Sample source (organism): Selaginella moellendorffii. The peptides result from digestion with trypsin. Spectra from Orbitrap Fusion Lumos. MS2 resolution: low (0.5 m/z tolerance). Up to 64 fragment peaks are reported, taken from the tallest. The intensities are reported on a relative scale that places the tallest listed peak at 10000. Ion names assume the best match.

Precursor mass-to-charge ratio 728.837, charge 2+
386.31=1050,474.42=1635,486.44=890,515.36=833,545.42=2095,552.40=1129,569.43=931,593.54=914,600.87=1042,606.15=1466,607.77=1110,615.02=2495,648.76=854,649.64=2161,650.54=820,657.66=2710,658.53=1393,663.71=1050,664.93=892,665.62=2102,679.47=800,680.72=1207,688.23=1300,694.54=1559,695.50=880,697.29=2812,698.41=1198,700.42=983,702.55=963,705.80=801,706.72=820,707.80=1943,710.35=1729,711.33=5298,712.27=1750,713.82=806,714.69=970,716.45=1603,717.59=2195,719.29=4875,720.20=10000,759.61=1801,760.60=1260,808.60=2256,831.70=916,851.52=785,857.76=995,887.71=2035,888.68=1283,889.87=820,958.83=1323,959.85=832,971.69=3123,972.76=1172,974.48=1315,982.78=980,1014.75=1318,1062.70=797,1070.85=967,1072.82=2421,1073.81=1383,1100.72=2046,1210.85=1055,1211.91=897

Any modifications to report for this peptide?
No modification to report.

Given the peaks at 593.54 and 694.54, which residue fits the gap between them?
The difference is 101.00, which corresponds to threonine (T), residue mass 101.05.

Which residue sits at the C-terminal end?
K = lysine.

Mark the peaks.
  486.44 b4
  593.54 y5
  615.02 y10^2+
  694.54 y6
  695.50 y6 M+1
  720.20 precursor-H2O^2+
  808.60 y7
  971.69 y8
  972.76 y8 M+1
  1100.72 y9

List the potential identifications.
{"LDQEYNTSDMLK": "98%"}

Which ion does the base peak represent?
m/z 720.20 represents precursor-H2O^2+, namely the whole peptide after loss of water.

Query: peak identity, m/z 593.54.
Identity of m/z 593.54: y5 - the last 5 residues (SDMLK), charge 1+.

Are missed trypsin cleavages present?
Missed cleavages: none.